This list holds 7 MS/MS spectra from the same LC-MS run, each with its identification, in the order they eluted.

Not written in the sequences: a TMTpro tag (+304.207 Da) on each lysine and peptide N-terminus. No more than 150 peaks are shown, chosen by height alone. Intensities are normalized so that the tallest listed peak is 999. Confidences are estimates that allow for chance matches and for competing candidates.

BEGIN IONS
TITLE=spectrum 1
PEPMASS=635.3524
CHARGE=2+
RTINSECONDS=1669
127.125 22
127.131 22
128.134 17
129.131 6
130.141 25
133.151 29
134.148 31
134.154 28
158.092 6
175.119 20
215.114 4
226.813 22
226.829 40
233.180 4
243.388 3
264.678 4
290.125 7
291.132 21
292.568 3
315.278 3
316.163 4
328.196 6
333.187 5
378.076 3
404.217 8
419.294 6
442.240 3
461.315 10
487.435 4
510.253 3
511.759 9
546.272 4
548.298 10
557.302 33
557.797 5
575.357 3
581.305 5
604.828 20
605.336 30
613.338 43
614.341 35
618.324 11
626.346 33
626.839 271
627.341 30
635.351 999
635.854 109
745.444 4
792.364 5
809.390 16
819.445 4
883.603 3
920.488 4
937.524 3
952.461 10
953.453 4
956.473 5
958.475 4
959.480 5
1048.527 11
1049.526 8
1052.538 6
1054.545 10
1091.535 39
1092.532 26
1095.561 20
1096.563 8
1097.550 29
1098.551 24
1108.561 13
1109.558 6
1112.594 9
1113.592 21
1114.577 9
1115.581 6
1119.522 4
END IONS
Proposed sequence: RNNFTTGR, 90%
Formula: C47[13C]7H89N17[15N]2O16; Calculated monoisotopic mass: 1268.6910 Da; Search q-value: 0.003
Marked peaks: 127.125 (reporter); 127.131 (reporter); 128.134 (reporter); 129.131 (reporter); 130.141 (reporter); 133.151 (reporter); 134.148 (reporter); 134.154 (reporter); 158.092 (y1-NH3); 175.119 (y1); 215.114 (y2-NH3); 316.163 (y3-NH3); 333.187 (y3); 461.315 (b1); 548.298 (b7^2+); 575.357 (b2); 581.305 (y5); 626.346 (prec-H2O^2+); 626.839 (prec-NH3^2+); 627.341 (prec-NH3^2+ M+1); 635.351 (prec^2+); 635.854 (prec^2+ M+1); 792.364 (y7-NH3); 809.390 (y7); 819.445 (b4-NH3); 920.488 (b5-NH3); 937.524 (b5)

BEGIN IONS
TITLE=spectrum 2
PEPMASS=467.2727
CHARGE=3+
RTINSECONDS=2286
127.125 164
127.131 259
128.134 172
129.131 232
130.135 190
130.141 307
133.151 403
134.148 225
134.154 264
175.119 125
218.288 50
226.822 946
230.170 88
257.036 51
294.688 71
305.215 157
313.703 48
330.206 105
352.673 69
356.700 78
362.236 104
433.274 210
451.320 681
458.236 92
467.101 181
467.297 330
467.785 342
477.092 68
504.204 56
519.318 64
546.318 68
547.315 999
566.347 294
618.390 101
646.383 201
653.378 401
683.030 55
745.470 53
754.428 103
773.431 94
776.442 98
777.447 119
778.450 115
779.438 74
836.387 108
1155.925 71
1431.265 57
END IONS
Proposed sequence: GANVTSDK, 99%
Formula: C47[13C]14H104N12[15N]4O20; Calculated monoisotopic mass: 1398.7964 Da; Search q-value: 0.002
Marked peaks: 127.125 (reporter); 127.131 (reporter); 128.134 (reporter); 129.131 (reporter); 130.135 (reporter); 130.141 (reporter); 133.151 (reporter); 134.148 (reporter); 134.154 (reporter); 305.215 (tag ion); 362.236 (b1); 433.274 (b2); 451.320 (y1); 519.318 (a3); 547.315 (b3); 566.347 (y2); 618.390 (a4); 646.383 (b4); 653.378 (y3); 754.428 (y4)

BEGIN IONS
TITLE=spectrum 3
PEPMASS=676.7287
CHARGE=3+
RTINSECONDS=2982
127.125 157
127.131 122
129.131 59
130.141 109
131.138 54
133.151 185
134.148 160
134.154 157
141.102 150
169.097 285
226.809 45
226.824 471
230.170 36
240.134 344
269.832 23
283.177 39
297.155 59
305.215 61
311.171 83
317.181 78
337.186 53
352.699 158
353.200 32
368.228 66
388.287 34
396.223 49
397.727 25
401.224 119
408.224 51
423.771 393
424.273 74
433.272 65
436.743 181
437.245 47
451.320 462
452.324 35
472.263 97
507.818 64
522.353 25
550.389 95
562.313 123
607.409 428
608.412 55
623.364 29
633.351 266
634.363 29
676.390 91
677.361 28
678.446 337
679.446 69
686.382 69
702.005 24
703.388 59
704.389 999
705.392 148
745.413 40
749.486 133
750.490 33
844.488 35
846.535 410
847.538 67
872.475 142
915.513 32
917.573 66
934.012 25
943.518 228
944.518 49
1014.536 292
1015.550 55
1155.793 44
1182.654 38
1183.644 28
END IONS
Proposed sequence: QEAAPAAAPAPAAGVK, 99%
Formula: C78[13C]14H152N20[15N]4O26; Calculated monoisotopic mass: 2027.1661 Da; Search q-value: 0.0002
Marked peaks: 127.125 (reporter); 127.131 (reporter); 129.131 (reporter); 130.141 (reporter); 131.138 (reporter); 133.151 (reporter); 134.148 (reporter); 134.154 (reporter); 141.102 (internal-AP-CO); 169.097 (internal-AP); 240.134 (internal-AAP); 297.155 (internal-PAAG); 305.215 (tag ion); 311.171 (internal-AAPA); 337.186 (internal-APAP); 396.223 (internal-PAAGV); 408.224 (internal-PAAAP); 423.771 (y6^2+); 424.273 (y6^2+ M+1); 433.272 (b1); 451.320 (y1); 452.324 (y1 M+1); 507.818 (y8^2+); 550.389 (y2); 562.313 (b2); 607.409 (y3); 608.412 (y3 M+1); 633.351 (b3); 676.390 (a4); 678.446 (y4); 679.446 (y4 M+1); 686.382 (b4-H2O); 704.389 (b4); 705.392 (b4 M+1); 749.486 (y5); 750.490 (y5 M+1); 844.488 (a6); 846.535 (y6); 847.538 (y6 M+1); 872.475 (b6); 917.573 (y7); 943.518 (b7); 944.518 (b7 M+1); 1182.654 (b10)

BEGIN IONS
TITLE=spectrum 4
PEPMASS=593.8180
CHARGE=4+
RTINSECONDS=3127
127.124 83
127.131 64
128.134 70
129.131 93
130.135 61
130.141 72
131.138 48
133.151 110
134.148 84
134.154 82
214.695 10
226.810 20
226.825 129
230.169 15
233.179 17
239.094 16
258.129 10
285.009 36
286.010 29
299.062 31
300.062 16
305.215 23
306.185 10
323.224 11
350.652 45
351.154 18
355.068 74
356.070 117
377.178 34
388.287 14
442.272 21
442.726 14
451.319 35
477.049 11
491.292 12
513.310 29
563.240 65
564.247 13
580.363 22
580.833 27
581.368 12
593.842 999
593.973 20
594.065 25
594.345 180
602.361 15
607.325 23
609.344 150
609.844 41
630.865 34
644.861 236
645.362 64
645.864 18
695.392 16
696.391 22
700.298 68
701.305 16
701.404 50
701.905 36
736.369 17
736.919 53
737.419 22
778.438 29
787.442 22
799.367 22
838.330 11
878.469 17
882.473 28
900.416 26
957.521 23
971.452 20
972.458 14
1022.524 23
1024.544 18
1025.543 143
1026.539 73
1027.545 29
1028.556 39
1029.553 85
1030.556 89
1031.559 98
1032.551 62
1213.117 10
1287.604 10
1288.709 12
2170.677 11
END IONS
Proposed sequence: RIEAVTGEGAIATVHADSDR, 90%
Formula: C93[13C]7H167N29[15N]2O35; Calculated monoisotopic mass: 2371.2416 Da; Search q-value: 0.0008
Marked peaks: 127.124 (reporter); 127.131 (reporter); 128.134 (reporter); 129.131 (reporter); 130.135 (reporter); 130.141 (reporter); 131.138 (reporter); 133.151 (reporter); 134.148 (reporter); 134.154 (reporter); 305.215 (tag ion); 350.652 (y6^2+); 351.154 (y6^2+ M+1); 377.178 (y3); 563.240 (y5); 564.247 (y5 M+1); 580.833 (b8^2+); 609.344 (b9^2+); 609.844 (b9^2+ M+1); 644.861 (b10^2+); 645.362 (b10^2+ M+1); 645.864 (b10^2+ M+2); 700.298 (y6); 701.305 (y6 M+1); 701.404 (b11^2+); 701.905 (b11^2+ M+1); 736.919 (b12^2+); 737.419 (b12^2+ M+1); 778.438 (b13-H2O^2+); 787.442 (b13^2+); 799.367 (y7); 900.416 (y8); 971.452 (y9); 972.458 (y9 M+1); 1288.709 (b10)

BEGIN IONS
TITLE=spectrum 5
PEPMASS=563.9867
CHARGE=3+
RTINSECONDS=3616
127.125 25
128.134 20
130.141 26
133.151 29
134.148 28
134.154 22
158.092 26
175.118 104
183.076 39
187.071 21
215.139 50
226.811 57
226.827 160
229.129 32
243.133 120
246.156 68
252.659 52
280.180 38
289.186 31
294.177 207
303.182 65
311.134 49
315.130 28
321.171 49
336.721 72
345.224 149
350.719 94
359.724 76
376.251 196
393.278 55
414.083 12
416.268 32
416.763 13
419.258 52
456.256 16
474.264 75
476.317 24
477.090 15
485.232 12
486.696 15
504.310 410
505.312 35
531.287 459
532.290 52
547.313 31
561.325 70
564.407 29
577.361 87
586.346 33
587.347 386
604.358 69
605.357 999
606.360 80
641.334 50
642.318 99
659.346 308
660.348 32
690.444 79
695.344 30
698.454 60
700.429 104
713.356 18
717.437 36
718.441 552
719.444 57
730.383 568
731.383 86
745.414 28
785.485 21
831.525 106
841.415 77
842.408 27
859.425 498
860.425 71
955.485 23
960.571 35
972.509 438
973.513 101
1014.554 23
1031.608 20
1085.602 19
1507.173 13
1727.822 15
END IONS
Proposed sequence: AQTILEAQGEVAR, 99%
Formula: C66[13C]7H125N19[15N]2O24; Calculated monoisotopic mass: 1688.9382 Da; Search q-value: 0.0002
Marked peaks: 127.125 (reporter); 128.134 (reporter); 130.141 (reporter); 133.151 (reporter); 134.148 (reporter); 134.154 (reporter); 158.092 (y1-NH3); 175.118 (y1); 187.071 (internal-GE); 215.139 (internal-TI); 229.129 (y2-NH3); 243.133 (internal-LE); 246.156 (y2); 315.130 (internal-QGE); 321.171 (y6-H2O^2+); 345.224 (y3); 376.251 (b1); 456.256 (y4-H2O); 474.264 (y4); 476.317 (a2); 504.310 (b2); 505.312 (b2 M+1); 531.287 (y5); 532.290 (y5 M+1); 577.361 (a3); 587.347 (b3-H2O); 605.357 (b3); 606.360 (b3 M+1); 641.334 (y6-H2O); 642.318 (y6-NH3); 659.346 (y6); 660.348 (y6 M+1); 690.444 (a4); 700.429 (b4-H2O); 713.356 (y7-NH3); 718.441 (b4); 719.444 (b4 M+1); 730.383 (y7); 731.383 (y7 M+1); 831.525 (b5); 841.415 (y8-H2O); 859.425 (y8); 860.425 (y8 M+1); 955.485 (y9-NH3); 960.571 (b6); 972.509 (y9); 973.513 (y9 M+1); 1031.608 (b7); 1085.602 (y10)

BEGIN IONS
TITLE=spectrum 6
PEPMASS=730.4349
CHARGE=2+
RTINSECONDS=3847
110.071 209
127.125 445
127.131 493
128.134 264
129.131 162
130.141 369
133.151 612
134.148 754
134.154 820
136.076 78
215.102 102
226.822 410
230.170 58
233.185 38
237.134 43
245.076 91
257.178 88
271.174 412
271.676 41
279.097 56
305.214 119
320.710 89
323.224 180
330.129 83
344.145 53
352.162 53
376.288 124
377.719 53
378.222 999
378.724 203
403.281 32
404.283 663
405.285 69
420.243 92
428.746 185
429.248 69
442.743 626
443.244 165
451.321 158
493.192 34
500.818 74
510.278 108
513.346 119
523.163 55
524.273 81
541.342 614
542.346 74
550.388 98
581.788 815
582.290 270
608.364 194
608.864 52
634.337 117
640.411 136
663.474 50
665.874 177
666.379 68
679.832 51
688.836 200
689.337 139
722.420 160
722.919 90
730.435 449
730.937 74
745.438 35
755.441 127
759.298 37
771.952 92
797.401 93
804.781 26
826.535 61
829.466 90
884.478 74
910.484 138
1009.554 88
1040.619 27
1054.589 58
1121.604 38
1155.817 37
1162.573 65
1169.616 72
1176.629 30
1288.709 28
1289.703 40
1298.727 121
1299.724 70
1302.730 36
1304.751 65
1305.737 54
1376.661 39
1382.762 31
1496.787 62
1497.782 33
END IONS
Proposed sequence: DVDYIVK, 90%
Formula: C55[13C]14H112N10[15N]4O19; Calculated monoisotopic mass: 1458.8579 Da; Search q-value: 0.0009
Marked peaks: 127.125 (reporter); 127.131 (reporter); 128.134 (reporter); 129.131 (reporter); 130.141 (reporter); 133.151 (reporter); 134.148 (reporter); 134.154 (reporter); 136.076 (imm(Y)); 305.214 (tag ion); 420.243 (b1); 451.321 (y1); 550.388 (y2); 634.337 (b3); 663.474 (y3); 730.435 (prec^2+); 730.937 (prec^2+ M+1); 797.401 (b4); 826.535 (y4); 910.484 (b5); 1009.554 (b6)

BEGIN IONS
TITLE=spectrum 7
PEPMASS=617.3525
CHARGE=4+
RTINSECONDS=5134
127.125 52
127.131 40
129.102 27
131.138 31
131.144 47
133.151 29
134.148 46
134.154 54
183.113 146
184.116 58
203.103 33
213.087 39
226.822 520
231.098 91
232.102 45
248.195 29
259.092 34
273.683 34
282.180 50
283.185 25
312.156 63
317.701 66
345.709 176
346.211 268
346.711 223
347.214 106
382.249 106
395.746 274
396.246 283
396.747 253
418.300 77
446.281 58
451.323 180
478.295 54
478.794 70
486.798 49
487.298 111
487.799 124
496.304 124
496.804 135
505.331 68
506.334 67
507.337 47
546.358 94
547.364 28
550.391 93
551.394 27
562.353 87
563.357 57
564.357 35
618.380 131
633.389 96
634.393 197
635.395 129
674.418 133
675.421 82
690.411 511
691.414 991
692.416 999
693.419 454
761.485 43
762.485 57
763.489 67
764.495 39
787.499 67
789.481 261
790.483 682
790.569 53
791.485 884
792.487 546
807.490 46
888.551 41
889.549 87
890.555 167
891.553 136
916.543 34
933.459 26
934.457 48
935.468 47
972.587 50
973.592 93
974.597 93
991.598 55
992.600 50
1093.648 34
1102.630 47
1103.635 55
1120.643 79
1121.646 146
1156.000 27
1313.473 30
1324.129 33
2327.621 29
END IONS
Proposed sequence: LQQIEEETGLTIEQVK, 90%
Formula: C96[13C]14H186N22[15N]4O36; Calculated monoisotopic mass: 2465.3874 Da; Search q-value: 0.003
Marked peaks: 127.125 (reporter); 127.131 (reporter); 131.138 (reporter); 131.144 (reporter); 133.151 (reporter); 134.148 (reporter); 134.154 (reporter); 418.300 (b1); 451.323 (y1); 546.358 (b2); 547.364 (b2 M+1); 550.391 (y2); 551.394 (y2 M+1); 674.418 (b3); 675.421 (b3 M+1); 787.499 (b4); 789.481 (y4-H2O); 807.490 (y4); 888.551 (a5); 916.543 (b5)

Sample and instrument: The protease here was trypsin. Recorded on Orbitrap Fusion Lumos.